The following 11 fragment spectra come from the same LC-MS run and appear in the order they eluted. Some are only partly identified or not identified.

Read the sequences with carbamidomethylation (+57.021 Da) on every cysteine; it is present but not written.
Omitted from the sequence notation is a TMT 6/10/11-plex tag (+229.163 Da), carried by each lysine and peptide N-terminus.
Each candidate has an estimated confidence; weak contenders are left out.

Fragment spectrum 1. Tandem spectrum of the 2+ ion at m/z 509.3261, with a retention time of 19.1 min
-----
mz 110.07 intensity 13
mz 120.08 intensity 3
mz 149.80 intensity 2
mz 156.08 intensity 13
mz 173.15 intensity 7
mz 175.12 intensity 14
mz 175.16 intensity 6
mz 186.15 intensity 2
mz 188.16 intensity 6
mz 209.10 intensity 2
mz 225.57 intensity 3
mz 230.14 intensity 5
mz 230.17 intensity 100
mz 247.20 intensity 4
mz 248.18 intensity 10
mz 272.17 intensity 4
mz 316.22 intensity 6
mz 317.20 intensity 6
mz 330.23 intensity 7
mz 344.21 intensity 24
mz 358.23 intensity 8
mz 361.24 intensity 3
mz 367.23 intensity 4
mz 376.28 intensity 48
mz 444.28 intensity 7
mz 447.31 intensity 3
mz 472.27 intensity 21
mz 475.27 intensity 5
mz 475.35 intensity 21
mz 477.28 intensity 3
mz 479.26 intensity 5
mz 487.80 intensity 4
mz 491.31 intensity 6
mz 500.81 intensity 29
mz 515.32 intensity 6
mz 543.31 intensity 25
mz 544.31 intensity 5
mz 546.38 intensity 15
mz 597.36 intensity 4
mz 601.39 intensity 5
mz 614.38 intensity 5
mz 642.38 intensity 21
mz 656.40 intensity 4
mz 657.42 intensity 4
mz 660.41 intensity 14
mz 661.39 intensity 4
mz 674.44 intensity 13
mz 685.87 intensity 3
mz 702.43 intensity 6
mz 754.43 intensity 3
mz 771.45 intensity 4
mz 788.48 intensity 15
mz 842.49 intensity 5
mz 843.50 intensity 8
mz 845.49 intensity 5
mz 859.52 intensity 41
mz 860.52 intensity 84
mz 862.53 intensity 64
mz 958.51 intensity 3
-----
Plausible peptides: no reliable match

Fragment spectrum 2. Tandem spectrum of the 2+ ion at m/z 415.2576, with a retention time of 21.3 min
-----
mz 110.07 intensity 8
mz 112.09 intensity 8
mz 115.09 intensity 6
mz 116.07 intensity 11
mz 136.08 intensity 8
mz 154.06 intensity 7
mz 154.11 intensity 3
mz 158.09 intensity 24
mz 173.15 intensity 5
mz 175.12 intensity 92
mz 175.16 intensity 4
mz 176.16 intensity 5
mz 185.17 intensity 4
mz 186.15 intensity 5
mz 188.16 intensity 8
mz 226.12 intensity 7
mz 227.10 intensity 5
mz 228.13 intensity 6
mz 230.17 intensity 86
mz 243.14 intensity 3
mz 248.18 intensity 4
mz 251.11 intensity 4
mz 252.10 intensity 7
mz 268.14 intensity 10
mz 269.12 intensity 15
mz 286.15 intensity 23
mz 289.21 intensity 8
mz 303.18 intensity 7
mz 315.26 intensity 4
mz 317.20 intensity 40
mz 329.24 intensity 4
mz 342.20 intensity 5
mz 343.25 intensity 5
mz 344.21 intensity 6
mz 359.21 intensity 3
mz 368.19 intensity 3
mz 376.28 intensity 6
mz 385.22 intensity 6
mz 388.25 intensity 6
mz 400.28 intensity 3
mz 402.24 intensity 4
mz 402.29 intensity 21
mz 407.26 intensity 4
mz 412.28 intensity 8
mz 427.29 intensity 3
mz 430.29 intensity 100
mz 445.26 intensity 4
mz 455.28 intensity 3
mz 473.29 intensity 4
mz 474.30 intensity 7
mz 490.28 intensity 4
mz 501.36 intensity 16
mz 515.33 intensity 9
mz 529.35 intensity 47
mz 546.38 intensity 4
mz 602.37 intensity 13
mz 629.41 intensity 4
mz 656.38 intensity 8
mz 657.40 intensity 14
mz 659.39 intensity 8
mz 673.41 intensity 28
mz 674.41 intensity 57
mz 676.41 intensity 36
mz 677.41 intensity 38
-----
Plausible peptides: no peptide assigned

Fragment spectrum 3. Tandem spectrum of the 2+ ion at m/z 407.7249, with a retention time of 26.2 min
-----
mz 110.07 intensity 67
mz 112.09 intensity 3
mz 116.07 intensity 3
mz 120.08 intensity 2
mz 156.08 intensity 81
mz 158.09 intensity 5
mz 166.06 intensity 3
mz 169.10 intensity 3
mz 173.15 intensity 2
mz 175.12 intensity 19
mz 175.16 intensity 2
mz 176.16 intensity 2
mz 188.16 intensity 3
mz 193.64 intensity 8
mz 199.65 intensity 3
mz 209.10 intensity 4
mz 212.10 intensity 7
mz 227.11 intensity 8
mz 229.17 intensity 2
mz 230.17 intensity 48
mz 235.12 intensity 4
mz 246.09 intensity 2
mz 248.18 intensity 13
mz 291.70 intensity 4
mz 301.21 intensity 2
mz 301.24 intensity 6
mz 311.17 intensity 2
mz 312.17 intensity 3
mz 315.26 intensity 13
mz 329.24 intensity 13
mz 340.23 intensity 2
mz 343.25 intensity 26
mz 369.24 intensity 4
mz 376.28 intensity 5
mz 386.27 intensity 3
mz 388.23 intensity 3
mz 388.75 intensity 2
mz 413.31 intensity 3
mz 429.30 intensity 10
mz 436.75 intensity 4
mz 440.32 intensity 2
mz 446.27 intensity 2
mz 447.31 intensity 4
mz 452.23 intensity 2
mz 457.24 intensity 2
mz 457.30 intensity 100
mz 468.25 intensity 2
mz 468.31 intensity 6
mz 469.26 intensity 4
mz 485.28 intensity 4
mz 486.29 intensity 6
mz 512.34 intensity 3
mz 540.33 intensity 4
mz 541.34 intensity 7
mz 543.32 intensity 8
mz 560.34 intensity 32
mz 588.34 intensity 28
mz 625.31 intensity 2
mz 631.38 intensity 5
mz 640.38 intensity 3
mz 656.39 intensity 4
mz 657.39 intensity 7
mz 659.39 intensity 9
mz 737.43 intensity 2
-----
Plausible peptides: no peptide assigned

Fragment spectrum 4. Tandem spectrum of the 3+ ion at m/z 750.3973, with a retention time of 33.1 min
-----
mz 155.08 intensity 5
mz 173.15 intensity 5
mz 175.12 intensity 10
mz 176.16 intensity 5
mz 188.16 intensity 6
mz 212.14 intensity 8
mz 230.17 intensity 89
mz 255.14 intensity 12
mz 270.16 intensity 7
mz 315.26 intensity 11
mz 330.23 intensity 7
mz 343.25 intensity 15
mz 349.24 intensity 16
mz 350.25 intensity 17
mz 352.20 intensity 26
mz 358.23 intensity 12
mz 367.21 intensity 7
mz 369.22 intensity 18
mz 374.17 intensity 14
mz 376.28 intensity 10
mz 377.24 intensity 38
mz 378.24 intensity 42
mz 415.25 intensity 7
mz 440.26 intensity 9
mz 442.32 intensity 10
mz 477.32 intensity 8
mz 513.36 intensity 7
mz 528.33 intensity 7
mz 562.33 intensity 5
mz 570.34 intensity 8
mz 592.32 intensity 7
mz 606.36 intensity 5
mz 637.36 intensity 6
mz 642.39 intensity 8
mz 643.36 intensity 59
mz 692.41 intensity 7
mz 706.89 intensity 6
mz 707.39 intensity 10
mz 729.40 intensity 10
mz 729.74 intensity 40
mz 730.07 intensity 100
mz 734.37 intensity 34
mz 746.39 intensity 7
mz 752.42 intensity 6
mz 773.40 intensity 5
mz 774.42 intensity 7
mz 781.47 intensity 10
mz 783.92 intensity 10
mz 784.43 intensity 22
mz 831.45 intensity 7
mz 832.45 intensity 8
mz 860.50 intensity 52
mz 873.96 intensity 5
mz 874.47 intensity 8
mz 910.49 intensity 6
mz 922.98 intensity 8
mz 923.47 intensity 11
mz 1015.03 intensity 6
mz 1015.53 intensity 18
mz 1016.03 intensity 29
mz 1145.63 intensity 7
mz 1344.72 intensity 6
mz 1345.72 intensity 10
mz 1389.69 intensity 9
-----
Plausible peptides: no confident match

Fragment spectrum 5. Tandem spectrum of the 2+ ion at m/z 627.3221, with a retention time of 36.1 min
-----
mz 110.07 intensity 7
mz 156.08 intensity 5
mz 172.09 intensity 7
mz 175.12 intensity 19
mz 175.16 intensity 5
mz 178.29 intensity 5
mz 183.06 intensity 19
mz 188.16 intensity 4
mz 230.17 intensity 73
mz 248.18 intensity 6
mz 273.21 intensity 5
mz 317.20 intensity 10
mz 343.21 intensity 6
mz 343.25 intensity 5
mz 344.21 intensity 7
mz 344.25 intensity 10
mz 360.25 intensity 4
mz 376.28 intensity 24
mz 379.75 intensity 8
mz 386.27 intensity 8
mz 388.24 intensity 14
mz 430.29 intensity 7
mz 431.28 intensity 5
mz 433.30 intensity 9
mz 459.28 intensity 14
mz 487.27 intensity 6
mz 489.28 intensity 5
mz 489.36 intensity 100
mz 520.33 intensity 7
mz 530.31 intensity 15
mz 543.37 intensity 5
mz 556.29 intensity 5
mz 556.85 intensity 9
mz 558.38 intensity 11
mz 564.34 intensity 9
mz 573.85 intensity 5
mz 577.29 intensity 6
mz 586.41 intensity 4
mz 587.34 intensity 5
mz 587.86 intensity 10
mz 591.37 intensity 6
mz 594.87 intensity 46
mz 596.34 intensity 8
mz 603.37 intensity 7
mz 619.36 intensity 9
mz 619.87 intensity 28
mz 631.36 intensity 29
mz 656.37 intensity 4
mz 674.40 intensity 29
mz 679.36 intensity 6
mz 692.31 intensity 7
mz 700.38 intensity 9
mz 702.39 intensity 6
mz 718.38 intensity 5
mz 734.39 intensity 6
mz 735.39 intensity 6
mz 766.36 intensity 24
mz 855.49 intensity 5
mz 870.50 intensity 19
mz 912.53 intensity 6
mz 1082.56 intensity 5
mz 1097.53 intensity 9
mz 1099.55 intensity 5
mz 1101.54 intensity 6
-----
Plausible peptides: no confident match

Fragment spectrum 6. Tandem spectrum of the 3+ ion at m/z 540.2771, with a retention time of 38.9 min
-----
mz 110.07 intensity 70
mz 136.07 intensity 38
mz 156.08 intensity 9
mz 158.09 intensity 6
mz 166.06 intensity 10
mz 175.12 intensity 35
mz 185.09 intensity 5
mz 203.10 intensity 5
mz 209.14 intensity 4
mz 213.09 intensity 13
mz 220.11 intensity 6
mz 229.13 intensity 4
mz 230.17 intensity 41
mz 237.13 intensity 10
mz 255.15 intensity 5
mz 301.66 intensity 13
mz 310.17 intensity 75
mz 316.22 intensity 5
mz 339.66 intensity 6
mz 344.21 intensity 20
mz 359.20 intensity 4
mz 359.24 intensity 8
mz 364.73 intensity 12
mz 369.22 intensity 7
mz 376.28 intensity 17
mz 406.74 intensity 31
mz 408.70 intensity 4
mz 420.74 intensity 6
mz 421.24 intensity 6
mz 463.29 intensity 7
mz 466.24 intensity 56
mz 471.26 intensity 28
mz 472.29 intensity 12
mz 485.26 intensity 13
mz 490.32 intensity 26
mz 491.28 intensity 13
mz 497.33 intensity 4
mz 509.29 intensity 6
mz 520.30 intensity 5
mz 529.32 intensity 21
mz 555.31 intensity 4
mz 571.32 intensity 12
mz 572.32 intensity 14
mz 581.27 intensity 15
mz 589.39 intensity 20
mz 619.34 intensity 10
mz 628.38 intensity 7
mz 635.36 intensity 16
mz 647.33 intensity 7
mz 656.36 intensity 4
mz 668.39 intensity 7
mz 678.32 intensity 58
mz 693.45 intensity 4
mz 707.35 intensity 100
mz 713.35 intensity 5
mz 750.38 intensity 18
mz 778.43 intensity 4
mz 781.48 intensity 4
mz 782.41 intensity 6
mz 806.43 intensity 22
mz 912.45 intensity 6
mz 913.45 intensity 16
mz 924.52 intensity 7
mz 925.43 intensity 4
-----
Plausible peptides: unassigned

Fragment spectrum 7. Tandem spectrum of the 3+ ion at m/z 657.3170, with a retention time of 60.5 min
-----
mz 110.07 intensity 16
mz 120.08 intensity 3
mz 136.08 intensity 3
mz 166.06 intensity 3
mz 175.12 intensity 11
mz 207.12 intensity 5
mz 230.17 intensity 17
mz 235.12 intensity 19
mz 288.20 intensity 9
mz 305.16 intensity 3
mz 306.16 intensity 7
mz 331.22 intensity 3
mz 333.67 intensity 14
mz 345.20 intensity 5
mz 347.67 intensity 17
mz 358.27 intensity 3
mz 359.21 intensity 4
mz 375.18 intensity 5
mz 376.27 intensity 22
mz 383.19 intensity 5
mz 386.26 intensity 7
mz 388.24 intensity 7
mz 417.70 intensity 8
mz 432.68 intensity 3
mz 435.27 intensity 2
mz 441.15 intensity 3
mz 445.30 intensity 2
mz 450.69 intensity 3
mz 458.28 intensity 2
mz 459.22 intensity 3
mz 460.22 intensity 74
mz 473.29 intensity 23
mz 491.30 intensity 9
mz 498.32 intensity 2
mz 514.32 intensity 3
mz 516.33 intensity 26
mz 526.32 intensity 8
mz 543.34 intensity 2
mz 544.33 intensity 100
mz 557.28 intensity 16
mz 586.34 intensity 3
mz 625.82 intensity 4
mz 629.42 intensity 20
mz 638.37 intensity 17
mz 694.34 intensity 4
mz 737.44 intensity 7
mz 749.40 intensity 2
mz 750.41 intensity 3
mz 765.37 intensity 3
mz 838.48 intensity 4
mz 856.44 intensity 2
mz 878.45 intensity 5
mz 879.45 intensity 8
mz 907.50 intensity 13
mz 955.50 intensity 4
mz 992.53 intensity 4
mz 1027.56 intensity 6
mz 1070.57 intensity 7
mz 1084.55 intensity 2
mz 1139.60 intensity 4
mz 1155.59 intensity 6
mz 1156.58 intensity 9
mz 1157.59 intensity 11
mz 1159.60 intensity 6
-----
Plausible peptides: not identified

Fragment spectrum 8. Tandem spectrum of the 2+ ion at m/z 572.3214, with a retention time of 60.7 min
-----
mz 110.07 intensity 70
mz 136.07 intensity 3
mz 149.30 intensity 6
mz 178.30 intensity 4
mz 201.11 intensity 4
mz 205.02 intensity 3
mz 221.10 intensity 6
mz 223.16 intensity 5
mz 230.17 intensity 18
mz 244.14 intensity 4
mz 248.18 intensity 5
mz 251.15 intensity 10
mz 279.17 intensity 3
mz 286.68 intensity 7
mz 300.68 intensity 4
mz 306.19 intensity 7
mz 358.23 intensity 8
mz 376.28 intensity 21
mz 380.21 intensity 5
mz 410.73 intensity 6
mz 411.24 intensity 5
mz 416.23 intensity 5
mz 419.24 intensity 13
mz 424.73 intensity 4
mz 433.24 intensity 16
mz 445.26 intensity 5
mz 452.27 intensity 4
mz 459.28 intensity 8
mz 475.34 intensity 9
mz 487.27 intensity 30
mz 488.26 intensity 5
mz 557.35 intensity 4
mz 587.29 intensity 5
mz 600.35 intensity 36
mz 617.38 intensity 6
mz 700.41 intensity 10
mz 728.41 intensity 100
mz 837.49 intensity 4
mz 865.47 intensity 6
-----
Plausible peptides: unidentified

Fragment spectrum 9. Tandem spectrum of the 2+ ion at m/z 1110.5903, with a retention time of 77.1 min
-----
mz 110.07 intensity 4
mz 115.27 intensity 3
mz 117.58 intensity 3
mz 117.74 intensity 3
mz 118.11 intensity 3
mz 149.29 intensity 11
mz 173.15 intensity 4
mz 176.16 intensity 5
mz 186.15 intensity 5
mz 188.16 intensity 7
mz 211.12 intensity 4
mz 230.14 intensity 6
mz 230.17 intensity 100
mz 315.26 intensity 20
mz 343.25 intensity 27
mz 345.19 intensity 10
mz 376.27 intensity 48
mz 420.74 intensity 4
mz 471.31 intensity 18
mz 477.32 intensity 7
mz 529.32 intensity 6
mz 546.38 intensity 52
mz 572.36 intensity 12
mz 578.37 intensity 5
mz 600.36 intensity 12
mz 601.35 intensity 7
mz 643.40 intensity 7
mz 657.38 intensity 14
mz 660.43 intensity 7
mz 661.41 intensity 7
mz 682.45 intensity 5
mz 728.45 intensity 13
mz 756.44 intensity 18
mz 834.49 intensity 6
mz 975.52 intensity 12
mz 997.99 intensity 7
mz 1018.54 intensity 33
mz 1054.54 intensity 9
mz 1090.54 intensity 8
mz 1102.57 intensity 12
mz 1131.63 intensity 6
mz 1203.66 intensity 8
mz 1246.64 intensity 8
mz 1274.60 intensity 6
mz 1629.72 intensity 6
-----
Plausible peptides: unknown

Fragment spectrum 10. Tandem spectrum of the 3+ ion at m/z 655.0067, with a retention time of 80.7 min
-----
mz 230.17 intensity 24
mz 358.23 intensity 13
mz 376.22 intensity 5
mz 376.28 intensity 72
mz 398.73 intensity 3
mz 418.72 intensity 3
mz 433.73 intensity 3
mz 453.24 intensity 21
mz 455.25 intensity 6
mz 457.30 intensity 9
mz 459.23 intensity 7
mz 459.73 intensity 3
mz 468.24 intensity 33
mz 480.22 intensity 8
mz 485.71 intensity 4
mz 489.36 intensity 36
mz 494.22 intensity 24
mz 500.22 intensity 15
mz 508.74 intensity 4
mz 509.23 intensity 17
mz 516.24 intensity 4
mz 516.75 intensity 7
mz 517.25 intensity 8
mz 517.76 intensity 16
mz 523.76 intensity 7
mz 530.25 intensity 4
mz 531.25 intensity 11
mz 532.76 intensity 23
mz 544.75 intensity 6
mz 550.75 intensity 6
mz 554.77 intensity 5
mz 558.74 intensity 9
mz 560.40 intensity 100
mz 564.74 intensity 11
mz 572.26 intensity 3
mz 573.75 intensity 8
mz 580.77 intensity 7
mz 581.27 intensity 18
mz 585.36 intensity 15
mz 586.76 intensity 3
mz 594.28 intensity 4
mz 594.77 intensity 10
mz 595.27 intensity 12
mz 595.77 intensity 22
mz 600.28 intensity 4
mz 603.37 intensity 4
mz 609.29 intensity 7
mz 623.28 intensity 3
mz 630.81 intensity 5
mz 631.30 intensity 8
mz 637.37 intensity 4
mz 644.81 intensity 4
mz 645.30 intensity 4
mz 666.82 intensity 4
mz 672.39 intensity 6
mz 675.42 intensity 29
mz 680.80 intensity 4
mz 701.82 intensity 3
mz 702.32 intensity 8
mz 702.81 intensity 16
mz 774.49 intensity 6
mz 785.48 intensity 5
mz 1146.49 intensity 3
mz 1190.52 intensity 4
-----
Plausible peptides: not identified

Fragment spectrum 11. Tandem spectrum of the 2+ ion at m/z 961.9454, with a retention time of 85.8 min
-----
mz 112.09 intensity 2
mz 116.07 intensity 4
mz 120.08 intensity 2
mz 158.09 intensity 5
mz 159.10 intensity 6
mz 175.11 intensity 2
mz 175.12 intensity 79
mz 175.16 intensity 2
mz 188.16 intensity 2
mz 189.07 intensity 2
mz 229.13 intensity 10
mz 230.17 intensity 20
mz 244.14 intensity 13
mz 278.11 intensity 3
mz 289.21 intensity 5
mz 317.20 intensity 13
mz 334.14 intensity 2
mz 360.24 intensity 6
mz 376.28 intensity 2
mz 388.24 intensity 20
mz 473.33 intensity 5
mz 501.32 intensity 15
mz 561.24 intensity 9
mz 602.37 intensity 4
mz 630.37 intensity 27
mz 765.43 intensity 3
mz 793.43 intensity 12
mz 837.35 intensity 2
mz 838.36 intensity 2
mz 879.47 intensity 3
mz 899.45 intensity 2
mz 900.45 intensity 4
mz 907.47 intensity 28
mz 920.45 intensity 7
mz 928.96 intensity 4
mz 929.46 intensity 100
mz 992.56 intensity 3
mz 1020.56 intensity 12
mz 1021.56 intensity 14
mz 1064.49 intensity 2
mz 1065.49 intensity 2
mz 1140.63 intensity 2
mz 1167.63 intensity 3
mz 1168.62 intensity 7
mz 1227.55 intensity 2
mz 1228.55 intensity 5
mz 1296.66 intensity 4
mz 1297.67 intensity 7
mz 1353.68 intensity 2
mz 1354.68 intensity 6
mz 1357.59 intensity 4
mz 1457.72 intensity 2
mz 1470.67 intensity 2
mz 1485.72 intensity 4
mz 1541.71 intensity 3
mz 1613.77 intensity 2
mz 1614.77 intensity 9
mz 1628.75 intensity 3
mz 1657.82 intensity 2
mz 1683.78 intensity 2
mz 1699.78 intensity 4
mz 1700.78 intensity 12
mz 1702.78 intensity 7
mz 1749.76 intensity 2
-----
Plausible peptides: unidentified

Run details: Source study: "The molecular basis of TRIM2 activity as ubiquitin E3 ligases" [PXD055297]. Species listed for the study: Homo sapiens and Mus musculus. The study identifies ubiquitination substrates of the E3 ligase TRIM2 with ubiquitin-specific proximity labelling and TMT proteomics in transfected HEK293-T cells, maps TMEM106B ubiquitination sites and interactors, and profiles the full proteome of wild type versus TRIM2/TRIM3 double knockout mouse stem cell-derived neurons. Experimental condition: method: TMT isobaric labelling, high pH reversed-phase fractionation, nanoLC-MS/MS DDA; fraction: fraction 10. Protease for the digest: trypsin. Fragmentation mode: HCD.